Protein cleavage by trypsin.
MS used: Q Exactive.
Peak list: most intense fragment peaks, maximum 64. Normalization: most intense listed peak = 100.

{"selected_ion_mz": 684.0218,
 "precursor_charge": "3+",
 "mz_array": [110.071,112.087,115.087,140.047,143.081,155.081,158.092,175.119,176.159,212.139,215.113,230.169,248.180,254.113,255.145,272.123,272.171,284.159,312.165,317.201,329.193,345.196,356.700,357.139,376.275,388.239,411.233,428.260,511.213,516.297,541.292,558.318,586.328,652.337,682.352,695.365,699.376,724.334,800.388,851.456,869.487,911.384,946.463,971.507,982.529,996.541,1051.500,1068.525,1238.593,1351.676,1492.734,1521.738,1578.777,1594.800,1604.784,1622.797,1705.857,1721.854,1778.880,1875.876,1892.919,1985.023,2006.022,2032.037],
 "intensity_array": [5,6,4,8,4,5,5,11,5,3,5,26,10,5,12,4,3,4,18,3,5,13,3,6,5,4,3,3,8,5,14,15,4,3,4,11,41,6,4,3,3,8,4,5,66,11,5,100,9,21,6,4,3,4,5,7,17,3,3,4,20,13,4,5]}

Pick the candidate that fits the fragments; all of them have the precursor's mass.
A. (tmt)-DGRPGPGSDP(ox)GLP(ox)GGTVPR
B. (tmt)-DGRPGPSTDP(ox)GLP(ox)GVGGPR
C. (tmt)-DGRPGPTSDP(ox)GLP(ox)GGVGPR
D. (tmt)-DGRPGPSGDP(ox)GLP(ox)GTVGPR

The peptide is (tmt)-DGRPGPSGDP(ox)GLP(ox)GTVGPR (D). The number of matched b and y ions is 17 for A, 10 for B, 12 for C and 20 for D.

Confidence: 0.90
Ions assigned: 1068.525 [b9]; 982.529 [y10]; 699.376 [y7]; 230.169 [whole tag]; 1351.676 [b12]; 312.165 [y3-NH3]; 1705.857 [y18]; 558.318 [b3]; 541.292 [b3-NH3]; 345.196 [b1]; 255.145 [y2-NH3]; 175.119 [y1]; 695.365 [b5-NH3]; 1238.593 [b11]; 511.213 [internal PGPSGD]; 1622.797 [b15]; 112.087 [imm. R-NH3]; 357.139 [internal PSGD]; 1492.734 [y16]; 1051.500 [b9-NH3]; 329.193 [y3]; 155.081 [internal PG]; 158.092 [y1-NH3]; 254.113 [internal P(ox)GT-H2O]; 1604.784 [b15-H2O]; 1594.800 [a15]; 1521.738 [b14]; 272.123 [internal P(ox)GT]; 284.159 [internal P(ox)GL]; 586.328 [y6]; 682.352 [y7-NH3]; 317.201 [a1]; 428.260 [y4]; 411.233 [y4-NH3]; 272.171 [y2]; 1778.880 [b17]; 869.487 [y9]; 356.700 [b5(2+)]; 1721.854 [b16]